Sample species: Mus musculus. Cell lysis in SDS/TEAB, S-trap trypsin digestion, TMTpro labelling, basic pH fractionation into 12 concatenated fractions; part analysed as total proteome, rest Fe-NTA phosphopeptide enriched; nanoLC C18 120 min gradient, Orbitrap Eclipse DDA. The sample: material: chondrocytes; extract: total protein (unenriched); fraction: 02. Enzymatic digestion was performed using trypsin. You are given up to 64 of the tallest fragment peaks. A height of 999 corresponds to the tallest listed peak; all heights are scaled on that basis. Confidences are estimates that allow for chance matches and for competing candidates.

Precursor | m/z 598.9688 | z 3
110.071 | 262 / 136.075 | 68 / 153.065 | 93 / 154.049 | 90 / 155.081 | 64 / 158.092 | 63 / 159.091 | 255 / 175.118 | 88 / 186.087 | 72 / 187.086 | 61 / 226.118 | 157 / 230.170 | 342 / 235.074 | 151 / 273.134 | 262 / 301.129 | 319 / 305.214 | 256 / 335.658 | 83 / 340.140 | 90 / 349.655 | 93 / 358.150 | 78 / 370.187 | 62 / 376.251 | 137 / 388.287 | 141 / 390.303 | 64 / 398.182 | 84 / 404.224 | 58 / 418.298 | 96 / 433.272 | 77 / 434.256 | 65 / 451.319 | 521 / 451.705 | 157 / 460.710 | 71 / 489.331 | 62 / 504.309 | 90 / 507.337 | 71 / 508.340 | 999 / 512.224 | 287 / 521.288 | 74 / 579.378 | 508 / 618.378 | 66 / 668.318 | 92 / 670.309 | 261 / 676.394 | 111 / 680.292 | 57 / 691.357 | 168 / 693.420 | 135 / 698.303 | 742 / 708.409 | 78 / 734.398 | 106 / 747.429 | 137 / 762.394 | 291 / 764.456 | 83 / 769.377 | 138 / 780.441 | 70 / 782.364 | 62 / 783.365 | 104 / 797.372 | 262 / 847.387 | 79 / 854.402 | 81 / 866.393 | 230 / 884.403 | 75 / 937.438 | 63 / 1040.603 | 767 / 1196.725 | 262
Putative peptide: HYGPGWVSM[+15.9949]ANAGK[+304.2071] [very strong]
Modified residues: oxidation on M9 and a TMTpro tag on K14 | Precursor error: +0.1 ppm | Backbone bonds with an ion: 11 of 13 | Protein match: Peptidyl-prolyl cis-trans isomerase B (Ppib, P24369) | Location: 132-145 | Protein's organism: Mus musculus | Residues the ladder does not order: H1-Y2, P4-G5
Fragment assignments: 110.071 -> imm(H); 136.075 -> imm(Y); 155.081 -> GP internal; 158.092 -> AN-CO internal; 159.091 -> imm(W); 186.087 -> AN internal; 235.074 -> SM[+15.9949] internal; 273.134 -> a2; 301.129 -> b2; 305.214 -> whole tag; 340.140 -> b3-H2O; 349.655 -> b6++; 358.150 -> b3; 398.182 -> GPGW internal; 451.319 -> y1; 508.340 -> y2; 512.224 -> b5; 579.378 -> y3; 670.309 -> a6; 676.394 -> y4-NH3; 680.292 -> b6-H2O; 693.420 -> y4; 698.303 -> b6; 747.429 -> y5-NH3; 764.456 -> y5; 769.377 -> a7; 797.372 -> b7; 866.393 -> b8-H2O; 884.403 -> b8